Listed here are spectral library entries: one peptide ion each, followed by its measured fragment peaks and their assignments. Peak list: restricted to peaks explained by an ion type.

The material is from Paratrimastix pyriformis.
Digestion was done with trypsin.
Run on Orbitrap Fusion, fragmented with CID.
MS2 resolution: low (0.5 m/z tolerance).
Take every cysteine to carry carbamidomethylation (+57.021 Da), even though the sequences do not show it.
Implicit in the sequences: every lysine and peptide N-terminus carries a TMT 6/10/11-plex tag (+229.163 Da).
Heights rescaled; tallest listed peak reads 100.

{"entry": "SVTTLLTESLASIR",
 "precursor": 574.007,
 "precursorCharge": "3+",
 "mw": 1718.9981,
 "mz": [175.2,288.2,366.4,375.3,376.3,423.0,428.3,439.0,446.3,447.2,464.5,473.5,529.0,538.0,559.4,568.2,581.5,600.3,618.4,629.1,637.8,646.4,647.4,673.3,717.2,731.4,732.5,775.5,776.6,844.5,845.6,876.5,877.5],
 "i": [6,13,9,47,12,32,5,12,60,16,21,33,49,8,16,65,15,6,6,100,13,25,10,46,23,20,8,12,5,13,8,15,7],
 "label": ["y1","y2","b5 2+","y3","y3 13C","b6 2+","y4-H2O","y8 2+","y4","y4 13C","b7-H2O 2+","b7 2+","b8-H2O 2+","b8 2+","y5","p-H2O 3+","b9 2+","b4-H2O","b4","b10-H2O 2+","b10 2+","y6","y6 13C","b11 2+","b12 2+","b5","b5 13C","y7","y7 13C","b6","b6 13C","y8","y8 13C"]}
Probability correct: 99%

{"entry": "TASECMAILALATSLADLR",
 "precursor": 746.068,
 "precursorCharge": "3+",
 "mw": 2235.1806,
 "mz": [288.2,403.3,474.3,547.3,587.3,603.8,639.3,674.4,695.8,731.3,775.5,782.0,816.4,846.6,873.0,917.6,959.6,1031.8],
 "i": [16,11,29,18,23,47,100,44,47,50,26,39,36,21,57,60,15,11],
 "label": ["y2","y3","y4","b8 2+","y5","b9 2+","b10 2+","y6","b11 2+","b12 2+","y7","b13 2+","b14-H2O 2+","y8","b15-H2O 2+","b16 2+","y9","b18 2+"]}
Probability correct: 99%